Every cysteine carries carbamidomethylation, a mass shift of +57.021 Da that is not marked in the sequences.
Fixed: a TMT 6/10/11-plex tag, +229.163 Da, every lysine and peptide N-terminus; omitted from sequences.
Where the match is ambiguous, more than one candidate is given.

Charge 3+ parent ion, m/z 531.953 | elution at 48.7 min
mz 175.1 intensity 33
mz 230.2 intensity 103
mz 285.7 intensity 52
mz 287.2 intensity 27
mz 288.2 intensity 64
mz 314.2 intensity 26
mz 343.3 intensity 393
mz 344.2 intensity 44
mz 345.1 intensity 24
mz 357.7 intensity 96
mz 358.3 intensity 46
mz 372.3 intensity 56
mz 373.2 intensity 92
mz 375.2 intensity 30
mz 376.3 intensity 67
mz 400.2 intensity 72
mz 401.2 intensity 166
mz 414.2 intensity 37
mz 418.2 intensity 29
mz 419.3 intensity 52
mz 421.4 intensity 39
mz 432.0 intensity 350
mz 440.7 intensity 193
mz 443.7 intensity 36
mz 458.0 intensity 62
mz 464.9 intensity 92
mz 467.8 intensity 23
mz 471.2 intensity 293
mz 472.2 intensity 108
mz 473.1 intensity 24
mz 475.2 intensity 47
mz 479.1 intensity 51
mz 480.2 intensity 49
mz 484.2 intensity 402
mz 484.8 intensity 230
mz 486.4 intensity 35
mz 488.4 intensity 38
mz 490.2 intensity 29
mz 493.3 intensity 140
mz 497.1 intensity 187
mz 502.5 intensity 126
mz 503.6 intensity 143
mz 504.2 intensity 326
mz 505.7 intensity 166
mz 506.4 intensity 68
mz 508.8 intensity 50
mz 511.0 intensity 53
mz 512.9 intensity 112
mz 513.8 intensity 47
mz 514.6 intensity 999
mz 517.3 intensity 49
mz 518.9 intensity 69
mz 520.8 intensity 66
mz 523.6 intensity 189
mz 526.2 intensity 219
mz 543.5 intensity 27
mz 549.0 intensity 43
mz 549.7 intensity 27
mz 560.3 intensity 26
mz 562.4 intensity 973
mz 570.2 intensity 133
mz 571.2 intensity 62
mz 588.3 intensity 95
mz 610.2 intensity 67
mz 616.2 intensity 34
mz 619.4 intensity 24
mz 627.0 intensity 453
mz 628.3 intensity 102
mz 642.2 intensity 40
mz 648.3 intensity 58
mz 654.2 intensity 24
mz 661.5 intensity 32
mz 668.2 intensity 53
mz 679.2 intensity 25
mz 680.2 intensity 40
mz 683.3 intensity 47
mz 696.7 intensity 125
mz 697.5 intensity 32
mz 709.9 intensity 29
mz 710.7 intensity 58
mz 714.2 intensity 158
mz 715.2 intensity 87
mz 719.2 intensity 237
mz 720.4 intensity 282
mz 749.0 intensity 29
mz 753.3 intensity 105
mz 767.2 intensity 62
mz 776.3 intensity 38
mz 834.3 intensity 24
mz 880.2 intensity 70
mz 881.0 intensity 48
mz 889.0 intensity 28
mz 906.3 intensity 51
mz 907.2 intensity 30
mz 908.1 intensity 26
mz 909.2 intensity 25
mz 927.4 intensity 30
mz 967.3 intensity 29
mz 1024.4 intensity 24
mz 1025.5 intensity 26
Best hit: SESFSISGVQPAR
Conf.: 0.99
PTMs: only the fixed ones; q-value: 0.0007; Source protein: Traf2 and NCK-interacting protein kinase (Tnik, P83510); Organism: Mus musculus
Ion assignments: y_1+ at 175.1 | y_6++ at 314.2 | y_3+ at 343.3 | y_7++ at 357.7 | y_8++ at 414.2 | b_6++ at 440.7 | y_4+ at 471.2 | y_4+ isotope at 472.2 | b_7++ at 484.2 | b_8-H2O++ at 503.6 | b_8++ at 512.9 | precursor-H2O+++ at 526.2 | b_9++ at 562.4 | y_5+ at 570.2 | y_5+ isotope at 571.2 | b_4+ at 680.2 | y_7+ at 714.2 | y_7+ isotope at 715.2 | b_5+ at 767.2 | b_7+ at 967.3 | b_8+ at 1024.4

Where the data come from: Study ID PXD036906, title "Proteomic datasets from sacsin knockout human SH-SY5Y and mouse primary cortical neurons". Species sampled: Mus musculus. The protease used was trypsin. Ions fragmented via CID. Fragments were measured at unit resolution, so match them within 0.5 m/z.